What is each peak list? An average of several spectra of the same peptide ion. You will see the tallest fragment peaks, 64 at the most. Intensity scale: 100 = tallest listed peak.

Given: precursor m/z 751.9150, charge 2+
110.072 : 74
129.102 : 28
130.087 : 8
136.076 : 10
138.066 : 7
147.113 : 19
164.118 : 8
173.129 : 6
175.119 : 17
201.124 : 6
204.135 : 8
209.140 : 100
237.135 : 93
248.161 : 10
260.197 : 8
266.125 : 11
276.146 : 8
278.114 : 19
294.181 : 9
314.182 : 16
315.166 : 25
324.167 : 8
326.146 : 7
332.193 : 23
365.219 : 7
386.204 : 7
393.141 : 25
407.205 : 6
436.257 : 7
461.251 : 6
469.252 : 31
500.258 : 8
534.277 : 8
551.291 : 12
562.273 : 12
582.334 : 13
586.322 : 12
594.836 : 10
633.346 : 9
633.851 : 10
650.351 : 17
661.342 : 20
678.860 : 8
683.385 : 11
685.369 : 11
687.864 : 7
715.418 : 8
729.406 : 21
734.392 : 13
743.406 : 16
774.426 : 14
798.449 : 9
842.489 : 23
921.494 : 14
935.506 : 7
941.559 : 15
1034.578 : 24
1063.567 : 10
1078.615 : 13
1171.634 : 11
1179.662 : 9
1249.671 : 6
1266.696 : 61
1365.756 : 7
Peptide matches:
1. HVSTHVIFLHQGK: 0.99
Elemental formula: C69H107N21O17
Bonds covered: 12 of 12
Protein: Histidine/lysine/arginine/ornithine transport ATP-binding protein HisP (hisP, P07109)
Location: 217-229
Residues whose order the peaks leave open: none
Peak identities: 147.113 y1, 204.135 y2, 332.193 y3, 469.252 y4, 582.334 y5, 729.406 y6, 842.489 y7, 941.559 y8, 1078.615 y9, 1179.662 y10, 1266.696 y11, 633.851 y11++, 1365.756 y12, 683.385 y12++, 237.135 b2, 324.167 b3, 562.273 b5, 661.342 b6, 774.426 b7, 921.494 b8, 461.251 b8++, 1034.578 b9, 1171.634 b10, 586.322 b10++, 650.351 b11++, 678.860 b12++, 129.102 y1-H2O, 130.087 y1-NH3, 314.182 y3-H2O, 315.166 y3-NH3, 1249.671 y11-NH3, 407.205 b4-H2O, 209.140 a2, 534.277 a5, 633.346 a6, 743.406 prec-NH3++, 266.125 internal HQ, 326.146 internal STH, 110.072 immonium H

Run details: The biological material was derived from Escherichia coli. Acquired with HCD fragmentation.